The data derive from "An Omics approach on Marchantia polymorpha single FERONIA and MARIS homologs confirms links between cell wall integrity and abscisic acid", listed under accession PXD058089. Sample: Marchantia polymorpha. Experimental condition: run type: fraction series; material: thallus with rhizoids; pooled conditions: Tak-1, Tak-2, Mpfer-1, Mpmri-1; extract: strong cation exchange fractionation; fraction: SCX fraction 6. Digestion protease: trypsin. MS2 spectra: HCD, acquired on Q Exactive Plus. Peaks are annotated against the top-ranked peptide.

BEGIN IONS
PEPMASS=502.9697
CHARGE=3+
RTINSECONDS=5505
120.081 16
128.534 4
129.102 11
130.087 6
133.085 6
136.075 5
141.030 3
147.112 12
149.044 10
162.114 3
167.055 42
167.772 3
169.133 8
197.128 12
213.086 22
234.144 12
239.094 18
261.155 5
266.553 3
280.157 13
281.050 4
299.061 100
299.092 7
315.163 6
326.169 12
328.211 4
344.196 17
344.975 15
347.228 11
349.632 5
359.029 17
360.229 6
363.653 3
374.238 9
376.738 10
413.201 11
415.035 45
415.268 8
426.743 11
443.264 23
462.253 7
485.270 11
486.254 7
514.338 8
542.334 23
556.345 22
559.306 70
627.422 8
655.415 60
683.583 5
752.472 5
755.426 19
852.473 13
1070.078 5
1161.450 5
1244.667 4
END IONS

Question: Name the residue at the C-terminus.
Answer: Lysine (K).

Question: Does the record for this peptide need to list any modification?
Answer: No modification to report.

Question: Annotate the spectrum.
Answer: 120.081: immonium F, 129.102: y1-H2O, 130.087: y1-NH3, 147.112: y1, 169.133: a2, 197.128: b2, 234.144: y2, 280.157: y5²⁺, 326.169: int PDI, 344.196: int PVF, 347.228: y3, 360.229: int FVL, 413.201: int PDIS, 415.268: a4, 426.743: y8²⁺, 443.264: b4, 462.253: y4, 514.338: a5, 542.334: b5, 556.345: int PVFVL, 559.306: y5, 627.422: a6, 655.415: b6, 752.472: b7, 755.426: y7, 852.473: y8

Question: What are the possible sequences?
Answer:
#1 VPVFVLPPVPDISK 0.98

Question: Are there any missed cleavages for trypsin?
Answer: None were missed.